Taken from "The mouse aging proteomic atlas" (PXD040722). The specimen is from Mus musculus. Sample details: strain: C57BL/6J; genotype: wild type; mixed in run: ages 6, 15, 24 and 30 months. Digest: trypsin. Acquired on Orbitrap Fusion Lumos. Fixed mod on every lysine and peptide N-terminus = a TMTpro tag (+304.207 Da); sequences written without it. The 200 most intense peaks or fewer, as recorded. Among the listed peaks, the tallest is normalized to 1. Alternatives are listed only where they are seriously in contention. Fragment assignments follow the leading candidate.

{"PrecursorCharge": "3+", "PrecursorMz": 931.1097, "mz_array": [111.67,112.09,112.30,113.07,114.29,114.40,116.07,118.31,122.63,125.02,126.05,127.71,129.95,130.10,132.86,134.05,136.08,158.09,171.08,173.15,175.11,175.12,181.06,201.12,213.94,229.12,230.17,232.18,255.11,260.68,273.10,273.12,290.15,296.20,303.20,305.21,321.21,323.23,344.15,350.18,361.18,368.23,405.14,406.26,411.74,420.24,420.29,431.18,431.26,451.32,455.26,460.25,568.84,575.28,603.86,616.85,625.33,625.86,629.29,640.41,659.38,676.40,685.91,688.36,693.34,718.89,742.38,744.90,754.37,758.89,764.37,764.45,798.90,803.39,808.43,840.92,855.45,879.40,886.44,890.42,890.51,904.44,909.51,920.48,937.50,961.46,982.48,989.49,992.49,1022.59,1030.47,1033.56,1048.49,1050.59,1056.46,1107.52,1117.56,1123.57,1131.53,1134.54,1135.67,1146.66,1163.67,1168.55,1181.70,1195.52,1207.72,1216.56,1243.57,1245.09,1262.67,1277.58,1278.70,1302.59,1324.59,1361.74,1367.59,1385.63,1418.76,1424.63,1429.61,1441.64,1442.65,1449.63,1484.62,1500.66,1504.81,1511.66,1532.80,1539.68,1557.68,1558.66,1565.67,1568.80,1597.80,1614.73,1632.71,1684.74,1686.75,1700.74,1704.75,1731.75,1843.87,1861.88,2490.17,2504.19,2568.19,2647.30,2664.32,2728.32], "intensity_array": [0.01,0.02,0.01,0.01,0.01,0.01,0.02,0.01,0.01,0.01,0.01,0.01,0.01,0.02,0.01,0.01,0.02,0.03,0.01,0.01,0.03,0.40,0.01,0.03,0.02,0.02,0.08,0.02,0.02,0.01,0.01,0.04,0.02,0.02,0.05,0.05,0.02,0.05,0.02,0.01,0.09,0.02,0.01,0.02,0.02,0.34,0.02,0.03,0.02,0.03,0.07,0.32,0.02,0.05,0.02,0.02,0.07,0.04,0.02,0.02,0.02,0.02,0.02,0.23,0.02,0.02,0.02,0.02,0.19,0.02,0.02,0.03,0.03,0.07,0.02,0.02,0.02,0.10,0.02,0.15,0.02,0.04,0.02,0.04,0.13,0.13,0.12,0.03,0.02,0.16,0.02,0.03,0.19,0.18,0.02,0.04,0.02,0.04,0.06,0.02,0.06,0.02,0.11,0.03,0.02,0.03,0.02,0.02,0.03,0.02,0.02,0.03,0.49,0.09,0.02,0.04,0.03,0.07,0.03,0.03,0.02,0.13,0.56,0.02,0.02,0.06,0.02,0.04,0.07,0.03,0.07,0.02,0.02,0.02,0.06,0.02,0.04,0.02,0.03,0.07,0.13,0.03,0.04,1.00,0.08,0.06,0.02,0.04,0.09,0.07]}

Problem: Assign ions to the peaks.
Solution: 175.12 y1 +R, 290.15 y2 +D, 361.18 y3 +A, 460.25 y4 +V, 575.28 y5 +D, 688.36 y6 +L, 803.39 y7 +D, 890.42 y8 +S, 961.46 y9 +A, 1048.49 y10 +S, 1195.52 y11 +M(ox), 676.40 b3 +RSQ, 937.50 b6 +SSS, 1050.59 b7 +L, 1163.67 b8 +L, 1278.70 b9 +D, 798.90 b12^2 +M(ox)GN, 158.09 y1-17, 273.12 y2-17, 344.15 y3-17, 1030.47 y10-18, 1131.53 y11-64, 1302.59 y13-64, 1449.63 y14-64, 659.38 b3-17, 920.48 b6-17, 1033.56 b7-17, 1361.74 b10-64, 1418.76 b11-64, 1532.80 b12-64, 909.51 a6, 1022.59 a7, 1135.67 a8, 431.18 int(SDLD), 112.09 imm R-17, 305.21 tag ion

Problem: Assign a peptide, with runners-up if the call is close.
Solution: RSQSSSLLDM(ox)GNM(ox)SASDLDVADR, probability 0.99

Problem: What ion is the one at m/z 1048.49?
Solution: m/z: 1048.49 | Ion: y10 | Description: the last 10 residues (SASDLDVADR), charge 1+

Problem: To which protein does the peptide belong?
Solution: Exocyst complex component 1 (Exoc1, Q8R3S6), residues 486 to 508.

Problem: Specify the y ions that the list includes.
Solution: y1, y2, y3, y4, y5, y6, y7, y8, y9, y10 and y11.